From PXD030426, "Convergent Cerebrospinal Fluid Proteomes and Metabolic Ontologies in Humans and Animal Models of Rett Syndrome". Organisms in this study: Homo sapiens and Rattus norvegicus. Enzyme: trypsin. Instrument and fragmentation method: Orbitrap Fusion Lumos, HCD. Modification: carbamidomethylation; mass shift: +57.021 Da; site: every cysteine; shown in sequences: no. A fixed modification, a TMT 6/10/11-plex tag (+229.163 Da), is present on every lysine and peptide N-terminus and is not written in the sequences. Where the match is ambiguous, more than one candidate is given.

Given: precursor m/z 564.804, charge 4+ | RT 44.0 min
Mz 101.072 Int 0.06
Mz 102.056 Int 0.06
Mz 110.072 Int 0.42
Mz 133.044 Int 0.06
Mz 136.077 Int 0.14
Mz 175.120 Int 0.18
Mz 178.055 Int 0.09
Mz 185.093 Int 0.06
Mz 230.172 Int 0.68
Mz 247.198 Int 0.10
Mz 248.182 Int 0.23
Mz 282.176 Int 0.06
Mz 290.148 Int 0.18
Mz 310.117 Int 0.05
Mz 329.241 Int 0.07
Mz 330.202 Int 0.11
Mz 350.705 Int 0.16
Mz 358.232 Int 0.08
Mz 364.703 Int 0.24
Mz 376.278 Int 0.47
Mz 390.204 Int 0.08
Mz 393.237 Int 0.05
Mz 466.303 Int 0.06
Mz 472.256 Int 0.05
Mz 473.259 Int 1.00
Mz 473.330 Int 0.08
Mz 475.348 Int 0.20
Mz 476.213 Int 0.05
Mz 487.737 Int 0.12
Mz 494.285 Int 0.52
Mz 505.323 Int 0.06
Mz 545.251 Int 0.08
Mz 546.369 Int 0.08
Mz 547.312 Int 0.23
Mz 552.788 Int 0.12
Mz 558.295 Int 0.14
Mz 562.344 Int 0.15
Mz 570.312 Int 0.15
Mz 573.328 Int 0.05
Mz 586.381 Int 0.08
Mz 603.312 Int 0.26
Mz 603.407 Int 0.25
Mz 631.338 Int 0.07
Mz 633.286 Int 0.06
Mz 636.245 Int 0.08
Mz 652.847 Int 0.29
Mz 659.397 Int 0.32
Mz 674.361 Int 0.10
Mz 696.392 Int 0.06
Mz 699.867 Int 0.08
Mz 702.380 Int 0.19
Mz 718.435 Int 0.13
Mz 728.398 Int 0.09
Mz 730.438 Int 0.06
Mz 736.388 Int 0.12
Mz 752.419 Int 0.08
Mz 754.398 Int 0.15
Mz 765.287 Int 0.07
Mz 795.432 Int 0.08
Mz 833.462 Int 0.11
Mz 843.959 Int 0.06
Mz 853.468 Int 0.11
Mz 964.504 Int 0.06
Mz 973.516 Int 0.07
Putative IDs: unassigned